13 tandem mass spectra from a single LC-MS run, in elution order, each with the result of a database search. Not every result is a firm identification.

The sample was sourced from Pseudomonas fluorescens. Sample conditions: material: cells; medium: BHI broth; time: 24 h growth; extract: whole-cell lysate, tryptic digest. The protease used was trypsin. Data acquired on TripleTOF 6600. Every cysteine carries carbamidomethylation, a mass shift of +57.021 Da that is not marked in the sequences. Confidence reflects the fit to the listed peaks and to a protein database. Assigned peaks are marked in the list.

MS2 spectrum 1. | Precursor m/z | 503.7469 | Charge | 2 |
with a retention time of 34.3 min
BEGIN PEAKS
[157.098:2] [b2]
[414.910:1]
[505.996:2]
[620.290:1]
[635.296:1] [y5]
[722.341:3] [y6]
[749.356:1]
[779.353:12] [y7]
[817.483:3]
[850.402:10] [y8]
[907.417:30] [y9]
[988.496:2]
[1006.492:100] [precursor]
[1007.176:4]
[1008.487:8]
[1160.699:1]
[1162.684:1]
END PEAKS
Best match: VGAGSEVEMK - secure
Modified residues: none | Bond coverage: 5 of 9 | Source protein: Chaperonin GroEL (groEL, Q3K7L6) | Residues: 381-390

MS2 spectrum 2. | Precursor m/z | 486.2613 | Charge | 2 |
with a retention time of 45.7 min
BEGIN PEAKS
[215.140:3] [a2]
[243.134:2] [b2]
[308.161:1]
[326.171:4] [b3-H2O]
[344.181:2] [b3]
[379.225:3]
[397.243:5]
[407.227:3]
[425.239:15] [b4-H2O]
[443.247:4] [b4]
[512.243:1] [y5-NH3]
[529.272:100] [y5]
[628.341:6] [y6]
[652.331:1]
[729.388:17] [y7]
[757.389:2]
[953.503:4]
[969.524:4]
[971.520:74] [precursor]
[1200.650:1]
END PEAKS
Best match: ELTVPGAER - probable
Modified residues: none | Bond coverage: 3 of 8 | Source protein: Carbamoyl phosphate synthase large chain (carB, A0A4Y9TH57) | Residues: 427-435

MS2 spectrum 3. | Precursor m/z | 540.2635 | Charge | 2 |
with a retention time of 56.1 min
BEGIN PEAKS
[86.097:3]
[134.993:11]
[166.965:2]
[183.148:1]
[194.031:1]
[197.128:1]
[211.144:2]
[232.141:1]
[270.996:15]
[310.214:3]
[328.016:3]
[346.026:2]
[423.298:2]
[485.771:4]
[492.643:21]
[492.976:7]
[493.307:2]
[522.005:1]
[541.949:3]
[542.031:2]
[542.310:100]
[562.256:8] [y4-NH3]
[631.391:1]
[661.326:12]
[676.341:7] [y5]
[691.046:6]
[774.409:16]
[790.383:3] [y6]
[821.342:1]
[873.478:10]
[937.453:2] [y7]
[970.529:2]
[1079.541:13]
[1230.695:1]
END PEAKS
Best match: AAFNPREQF - probable
Modified residues: none | Bond coverage: 3 of 8

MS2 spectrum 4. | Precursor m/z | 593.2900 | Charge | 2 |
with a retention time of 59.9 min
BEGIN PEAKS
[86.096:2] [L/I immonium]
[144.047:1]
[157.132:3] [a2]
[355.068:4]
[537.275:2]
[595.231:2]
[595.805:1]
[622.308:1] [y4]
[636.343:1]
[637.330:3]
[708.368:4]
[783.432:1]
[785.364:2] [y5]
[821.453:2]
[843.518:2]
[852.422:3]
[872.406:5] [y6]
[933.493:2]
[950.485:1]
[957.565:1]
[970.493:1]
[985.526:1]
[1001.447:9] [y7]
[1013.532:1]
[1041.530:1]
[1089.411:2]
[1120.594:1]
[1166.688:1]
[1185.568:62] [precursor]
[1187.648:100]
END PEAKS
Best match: ALESYFHYR - probable
Modified residues: none | Bond coverage: 4 of 8 | Source protein: Oligoribonuclease (orn, Q3KIZ7) | Residues: 121-129

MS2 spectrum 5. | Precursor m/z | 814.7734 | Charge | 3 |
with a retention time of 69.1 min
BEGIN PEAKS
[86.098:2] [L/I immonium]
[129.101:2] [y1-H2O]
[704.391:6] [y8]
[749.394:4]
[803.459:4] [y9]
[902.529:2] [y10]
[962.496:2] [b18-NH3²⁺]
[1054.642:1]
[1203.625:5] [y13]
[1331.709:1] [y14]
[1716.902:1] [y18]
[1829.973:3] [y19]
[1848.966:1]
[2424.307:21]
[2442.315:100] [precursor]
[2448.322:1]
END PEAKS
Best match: EQKNLLGSLQKGDEVVTTGGIAGK - probable
Modified residues: none | Bond coverage: 7 of 23

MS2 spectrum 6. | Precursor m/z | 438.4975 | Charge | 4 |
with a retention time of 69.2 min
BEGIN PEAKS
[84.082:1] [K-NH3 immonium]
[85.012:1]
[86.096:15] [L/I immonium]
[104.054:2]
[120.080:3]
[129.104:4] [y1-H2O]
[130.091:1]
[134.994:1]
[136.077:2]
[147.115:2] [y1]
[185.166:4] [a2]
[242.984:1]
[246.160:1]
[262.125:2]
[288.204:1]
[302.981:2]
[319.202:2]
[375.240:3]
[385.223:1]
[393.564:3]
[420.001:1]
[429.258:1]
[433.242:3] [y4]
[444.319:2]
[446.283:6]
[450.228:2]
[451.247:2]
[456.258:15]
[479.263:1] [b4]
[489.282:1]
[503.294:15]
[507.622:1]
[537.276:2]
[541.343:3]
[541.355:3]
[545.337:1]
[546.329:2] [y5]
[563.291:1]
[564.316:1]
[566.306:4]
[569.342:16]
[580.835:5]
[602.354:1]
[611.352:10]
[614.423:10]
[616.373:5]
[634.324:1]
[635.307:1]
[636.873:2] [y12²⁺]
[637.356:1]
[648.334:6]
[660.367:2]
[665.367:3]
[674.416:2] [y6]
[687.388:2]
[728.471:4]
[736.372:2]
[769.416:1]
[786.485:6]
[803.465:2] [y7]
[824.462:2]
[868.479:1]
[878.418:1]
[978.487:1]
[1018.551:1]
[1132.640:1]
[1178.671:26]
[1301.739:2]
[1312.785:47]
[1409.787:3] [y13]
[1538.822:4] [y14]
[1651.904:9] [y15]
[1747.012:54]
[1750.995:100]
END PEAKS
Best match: VIEHAVADLEKITGQK - probable
Modified residues: none | Bond coverage: 9 of 15 | Source protein: Large ribosomal subunit protein uL5 (rplE, Q3K600) | Residues: 49-64

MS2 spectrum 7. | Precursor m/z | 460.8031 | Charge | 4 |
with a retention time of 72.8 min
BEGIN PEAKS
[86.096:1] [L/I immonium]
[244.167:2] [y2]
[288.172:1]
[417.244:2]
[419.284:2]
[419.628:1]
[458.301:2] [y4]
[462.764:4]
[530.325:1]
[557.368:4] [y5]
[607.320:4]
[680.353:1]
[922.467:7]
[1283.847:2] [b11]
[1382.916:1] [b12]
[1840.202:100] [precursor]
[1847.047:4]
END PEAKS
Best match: [Gln->pyro-Glu]-QVIRPLRKPLVVLTPK - uncertain

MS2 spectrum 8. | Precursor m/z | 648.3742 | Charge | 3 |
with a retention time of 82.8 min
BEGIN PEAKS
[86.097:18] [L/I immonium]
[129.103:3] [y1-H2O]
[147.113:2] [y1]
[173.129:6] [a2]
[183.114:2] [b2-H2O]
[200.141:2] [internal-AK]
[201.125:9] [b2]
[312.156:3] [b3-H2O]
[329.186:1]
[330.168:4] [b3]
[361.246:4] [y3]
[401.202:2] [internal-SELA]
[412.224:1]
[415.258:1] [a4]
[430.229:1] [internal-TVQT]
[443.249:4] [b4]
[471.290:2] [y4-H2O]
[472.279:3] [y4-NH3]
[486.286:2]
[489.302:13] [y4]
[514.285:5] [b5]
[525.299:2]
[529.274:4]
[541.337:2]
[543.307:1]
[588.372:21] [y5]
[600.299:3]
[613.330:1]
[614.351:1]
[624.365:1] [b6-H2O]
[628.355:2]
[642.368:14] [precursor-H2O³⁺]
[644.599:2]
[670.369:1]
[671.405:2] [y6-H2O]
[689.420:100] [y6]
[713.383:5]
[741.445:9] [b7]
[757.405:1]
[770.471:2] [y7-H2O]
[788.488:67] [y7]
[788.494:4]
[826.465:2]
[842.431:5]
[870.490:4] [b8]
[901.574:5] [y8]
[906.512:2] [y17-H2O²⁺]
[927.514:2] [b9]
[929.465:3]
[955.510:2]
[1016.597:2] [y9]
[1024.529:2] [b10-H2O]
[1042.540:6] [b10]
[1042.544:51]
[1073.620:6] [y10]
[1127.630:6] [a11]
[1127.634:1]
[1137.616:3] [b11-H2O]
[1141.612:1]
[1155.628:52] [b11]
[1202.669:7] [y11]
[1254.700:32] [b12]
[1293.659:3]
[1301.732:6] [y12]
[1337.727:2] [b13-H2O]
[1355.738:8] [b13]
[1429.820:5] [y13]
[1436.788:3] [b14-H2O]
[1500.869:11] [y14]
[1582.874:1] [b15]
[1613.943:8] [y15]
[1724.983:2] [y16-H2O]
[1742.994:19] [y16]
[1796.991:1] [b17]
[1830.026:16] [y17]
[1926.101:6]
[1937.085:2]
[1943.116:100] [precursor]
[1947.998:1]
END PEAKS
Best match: LSELAKVEGDIVTVQTLK - secure
Modified residues: none | Bond coverage: 16 of 17 | Source protein: Large ribosomal subunit protein uL15 (rplO, C3K2V7) | Residues: 79-96

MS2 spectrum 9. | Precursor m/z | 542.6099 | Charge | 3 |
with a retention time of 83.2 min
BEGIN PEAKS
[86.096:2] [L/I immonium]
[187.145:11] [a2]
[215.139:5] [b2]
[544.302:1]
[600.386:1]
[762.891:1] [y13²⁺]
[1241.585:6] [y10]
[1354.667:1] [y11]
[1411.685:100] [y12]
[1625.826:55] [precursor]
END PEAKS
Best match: TLGLASIDRDMMFR - probable
Modified residues: none | Bond coverage: 4 of 13 | Source protein: Carbamoyl phosphate synthase large chain (carB, A0A1B3DF25) | Residues: 478-491

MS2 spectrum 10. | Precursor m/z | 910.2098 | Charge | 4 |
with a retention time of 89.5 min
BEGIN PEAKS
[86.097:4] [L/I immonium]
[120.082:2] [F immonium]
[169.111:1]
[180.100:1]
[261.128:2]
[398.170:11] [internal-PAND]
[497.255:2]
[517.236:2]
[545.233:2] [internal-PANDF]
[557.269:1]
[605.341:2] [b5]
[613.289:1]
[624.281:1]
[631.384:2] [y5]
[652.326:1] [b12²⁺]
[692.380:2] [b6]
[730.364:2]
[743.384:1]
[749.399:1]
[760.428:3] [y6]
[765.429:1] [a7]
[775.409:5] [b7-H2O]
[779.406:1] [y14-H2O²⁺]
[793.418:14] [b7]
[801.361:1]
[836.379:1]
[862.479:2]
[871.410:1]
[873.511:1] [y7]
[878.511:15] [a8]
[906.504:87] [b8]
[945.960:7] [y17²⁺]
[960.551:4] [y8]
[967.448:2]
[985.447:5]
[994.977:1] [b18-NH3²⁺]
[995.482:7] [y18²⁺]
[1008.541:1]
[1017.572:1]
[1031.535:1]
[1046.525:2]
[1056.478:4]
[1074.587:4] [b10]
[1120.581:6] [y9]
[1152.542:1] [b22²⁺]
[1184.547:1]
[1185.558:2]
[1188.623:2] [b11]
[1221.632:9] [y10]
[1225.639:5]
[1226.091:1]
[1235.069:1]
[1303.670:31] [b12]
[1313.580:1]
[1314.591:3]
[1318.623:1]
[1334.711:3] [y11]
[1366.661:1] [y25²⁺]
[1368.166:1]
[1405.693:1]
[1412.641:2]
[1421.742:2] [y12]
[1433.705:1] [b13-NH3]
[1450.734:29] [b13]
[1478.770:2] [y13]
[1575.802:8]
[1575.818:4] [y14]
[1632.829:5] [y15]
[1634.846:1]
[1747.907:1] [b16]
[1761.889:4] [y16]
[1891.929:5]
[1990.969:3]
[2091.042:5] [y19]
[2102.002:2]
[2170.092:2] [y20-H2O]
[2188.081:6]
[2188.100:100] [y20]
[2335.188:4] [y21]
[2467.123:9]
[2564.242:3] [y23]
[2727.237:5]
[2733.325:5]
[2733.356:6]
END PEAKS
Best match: SRFTLSTLPANDFPTVEEGPGSLTCSLEQSKLR - secure
Modified residues: only the fixed ones | Bond coverage: 23 of 32

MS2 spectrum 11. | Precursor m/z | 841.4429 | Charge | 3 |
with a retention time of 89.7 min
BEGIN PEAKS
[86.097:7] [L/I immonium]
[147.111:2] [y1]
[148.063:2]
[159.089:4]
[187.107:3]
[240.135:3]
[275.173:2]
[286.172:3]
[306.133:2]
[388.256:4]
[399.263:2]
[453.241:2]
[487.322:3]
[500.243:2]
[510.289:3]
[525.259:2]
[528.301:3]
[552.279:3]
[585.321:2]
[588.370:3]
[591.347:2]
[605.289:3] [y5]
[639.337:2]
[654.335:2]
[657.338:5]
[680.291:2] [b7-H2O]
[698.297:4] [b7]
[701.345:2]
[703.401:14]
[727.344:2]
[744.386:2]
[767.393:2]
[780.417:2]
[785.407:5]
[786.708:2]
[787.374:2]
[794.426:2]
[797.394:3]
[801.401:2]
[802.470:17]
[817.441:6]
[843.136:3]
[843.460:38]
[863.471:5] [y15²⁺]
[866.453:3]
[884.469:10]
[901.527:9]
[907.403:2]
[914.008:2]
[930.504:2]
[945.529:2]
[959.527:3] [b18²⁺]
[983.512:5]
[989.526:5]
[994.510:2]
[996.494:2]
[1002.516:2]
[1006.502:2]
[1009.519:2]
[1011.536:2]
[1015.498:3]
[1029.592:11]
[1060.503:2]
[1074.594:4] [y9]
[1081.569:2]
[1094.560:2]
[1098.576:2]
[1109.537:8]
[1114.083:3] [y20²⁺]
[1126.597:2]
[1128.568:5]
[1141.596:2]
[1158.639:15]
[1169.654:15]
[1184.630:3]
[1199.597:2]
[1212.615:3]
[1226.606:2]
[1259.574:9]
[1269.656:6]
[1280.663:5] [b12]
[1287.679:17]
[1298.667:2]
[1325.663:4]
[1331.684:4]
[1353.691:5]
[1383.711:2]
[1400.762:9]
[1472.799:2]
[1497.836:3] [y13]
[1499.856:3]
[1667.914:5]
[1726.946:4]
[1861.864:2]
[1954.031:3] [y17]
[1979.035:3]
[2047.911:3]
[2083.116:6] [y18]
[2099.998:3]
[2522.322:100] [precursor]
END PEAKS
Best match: [Gln->pyro-Glu]-QAIGSEEVIDVRPADLLKPEMTK - uncertain or [Gln->pyro-Glu]-QAIGSEEVIDVRPADLIKPEMTK - uncertain
Mass alone cannot separate the I and L versions.

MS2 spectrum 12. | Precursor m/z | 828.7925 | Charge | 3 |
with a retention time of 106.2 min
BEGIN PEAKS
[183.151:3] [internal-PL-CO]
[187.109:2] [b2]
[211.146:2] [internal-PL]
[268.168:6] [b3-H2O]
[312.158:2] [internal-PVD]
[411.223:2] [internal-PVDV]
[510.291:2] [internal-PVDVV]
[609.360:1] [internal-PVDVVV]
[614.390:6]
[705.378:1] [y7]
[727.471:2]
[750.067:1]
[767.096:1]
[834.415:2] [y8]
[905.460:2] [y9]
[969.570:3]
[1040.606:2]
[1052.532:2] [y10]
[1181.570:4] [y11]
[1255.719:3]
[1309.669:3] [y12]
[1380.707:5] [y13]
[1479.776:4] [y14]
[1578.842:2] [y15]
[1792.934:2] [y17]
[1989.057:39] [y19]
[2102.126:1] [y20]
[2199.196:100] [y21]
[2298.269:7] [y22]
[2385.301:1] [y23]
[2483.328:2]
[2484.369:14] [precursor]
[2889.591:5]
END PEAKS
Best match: VSVPLPVDVVVAKEFAESAEATVK - secure
Modified residues: none | Bond coverage: 15 of 23 | Source protein: Phosphoglycerate kinase (pgk, Q3K5F2) | Residues: 249-272

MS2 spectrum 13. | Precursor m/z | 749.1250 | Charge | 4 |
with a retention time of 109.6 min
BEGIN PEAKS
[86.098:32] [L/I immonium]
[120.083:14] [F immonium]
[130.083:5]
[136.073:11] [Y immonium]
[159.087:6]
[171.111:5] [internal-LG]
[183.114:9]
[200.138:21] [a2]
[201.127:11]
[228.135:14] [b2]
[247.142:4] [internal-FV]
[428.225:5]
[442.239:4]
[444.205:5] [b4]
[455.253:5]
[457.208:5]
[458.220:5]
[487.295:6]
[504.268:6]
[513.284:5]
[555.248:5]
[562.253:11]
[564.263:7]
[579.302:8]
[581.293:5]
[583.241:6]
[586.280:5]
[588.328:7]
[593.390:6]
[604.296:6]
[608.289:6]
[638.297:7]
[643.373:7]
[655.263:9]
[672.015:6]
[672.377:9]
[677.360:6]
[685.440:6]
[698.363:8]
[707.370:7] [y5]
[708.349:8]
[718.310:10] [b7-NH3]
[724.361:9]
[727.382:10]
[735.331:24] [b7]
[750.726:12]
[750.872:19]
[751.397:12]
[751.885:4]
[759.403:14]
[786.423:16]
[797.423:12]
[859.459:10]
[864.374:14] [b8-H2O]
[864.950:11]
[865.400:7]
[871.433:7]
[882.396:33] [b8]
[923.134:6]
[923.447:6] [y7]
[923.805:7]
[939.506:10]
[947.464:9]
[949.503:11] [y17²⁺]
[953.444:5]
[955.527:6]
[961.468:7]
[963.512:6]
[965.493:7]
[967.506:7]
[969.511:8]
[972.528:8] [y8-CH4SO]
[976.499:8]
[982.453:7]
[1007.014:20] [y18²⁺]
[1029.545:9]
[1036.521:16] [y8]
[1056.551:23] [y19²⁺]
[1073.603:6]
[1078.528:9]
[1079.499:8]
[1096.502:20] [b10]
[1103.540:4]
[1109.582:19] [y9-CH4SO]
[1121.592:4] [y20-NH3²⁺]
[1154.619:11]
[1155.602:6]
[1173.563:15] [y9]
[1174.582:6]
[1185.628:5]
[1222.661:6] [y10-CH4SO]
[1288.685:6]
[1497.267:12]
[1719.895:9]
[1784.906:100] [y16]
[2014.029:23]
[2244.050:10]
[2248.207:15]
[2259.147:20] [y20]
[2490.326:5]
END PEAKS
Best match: NLTDYGAFVDLGGVDGLLHITDM[Oxidation]AWKR - probable
Modified residues: oxidation on M23 | Bond coverage: 11 of 26